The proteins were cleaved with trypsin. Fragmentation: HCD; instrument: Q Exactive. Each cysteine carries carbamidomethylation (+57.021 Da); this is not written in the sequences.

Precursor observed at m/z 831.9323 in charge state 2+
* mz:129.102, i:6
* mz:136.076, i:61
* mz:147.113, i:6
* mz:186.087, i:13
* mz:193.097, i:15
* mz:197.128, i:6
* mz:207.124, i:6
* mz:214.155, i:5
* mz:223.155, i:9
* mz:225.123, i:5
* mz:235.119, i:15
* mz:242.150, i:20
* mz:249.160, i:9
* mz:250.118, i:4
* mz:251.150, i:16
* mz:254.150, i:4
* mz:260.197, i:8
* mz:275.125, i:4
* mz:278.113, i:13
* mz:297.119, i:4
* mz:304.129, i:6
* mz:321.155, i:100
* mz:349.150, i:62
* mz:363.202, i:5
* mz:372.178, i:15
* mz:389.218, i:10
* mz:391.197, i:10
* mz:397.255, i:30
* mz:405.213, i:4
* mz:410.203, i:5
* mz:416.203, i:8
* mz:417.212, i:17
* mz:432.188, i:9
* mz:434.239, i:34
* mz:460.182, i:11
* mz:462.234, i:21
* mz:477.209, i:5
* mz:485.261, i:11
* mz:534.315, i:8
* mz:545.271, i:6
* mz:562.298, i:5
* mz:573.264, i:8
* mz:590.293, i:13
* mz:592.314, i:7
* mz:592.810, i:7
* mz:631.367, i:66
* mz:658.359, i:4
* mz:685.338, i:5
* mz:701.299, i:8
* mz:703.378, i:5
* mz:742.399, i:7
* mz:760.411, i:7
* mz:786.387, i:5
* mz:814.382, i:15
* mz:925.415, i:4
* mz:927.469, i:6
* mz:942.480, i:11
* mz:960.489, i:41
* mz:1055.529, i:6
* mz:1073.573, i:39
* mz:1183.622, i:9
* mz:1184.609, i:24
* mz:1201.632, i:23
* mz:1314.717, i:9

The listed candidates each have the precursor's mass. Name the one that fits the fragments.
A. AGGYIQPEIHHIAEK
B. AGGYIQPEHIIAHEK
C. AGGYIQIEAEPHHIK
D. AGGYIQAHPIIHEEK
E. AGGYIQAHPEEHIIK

Answer: C
Looking at matched b and y ions, we get 8 for A, 8 for B, 15 for C, 8 for D and 9 for E.

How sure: 0.99
Assignments: y1-H2O+ (129.102), imm Y (136.076), y1+ (147.113), b3+ (186.087), int PH-CO (207.124), int IQ-CO (214.155), int HI-CO (223.155), int PH (235.119), int IQ (242.150), int HI (251.150), y2+ (260.197), int HH (275.125), int GGY (278.113), a4+ (321.155), b4+ (349.150), int PHH (372.178), int GGYI (391.197), y3+ (397.255), int YIQ (405.213), a5+ (434.239), b5+ (462.234), int PHHI (485.261), y4+ (534.315), a6+ (562.298), b6-NH3+ (573.264), b6+ (590.293), y10-H2O++ (592.314), y10-NH3++ (592.810), y5+ (631.367), b7+ (703.378), y6-H2O+ (742.399), y6+ (760.411), y8-H2O+ (942.480), y8+ (960.489), y9+ (1073.573), y10-H2O+ (1183.622), y10-NH3+ (1184.609), y10+ (1201.632), y11+ (1314.717)